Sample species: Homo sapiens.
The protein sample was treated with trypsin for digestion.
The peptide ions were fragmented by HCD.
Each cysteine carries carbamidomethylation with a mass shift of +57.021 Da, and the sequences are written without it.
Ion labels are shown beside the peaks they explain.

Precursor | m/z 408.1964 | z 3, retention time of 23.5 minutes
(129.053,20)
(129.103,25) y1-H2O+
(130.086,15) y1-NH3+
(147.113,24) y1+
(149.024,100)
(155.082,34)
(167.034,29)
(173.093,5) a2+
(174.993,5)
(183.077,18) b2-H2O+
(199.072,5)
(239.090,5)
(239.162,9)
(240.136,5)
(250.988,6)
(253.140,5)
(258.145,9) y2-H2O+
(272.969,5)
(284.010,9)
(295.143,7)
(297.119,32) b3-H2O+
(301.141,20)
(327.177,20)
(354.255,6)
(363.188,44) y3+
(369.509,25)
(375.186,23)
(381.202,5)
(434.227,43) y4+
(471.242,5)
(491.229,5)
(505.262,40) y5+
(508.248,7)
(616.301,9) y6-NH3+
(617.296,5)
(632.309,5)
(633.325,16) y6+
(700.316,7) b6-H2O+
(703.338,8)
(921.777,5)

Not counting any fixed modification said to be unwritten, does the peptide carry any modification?
Yes; oxidation on M4.

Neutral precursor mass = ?
The expression (m/z − 1.00728) × 3 evaluates to 1221.567 Da.

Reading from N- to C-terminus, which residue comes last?
Lysine, symbol K.

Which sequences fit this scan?
EANM[Oxidation]KQAASEK (prob. 0.99)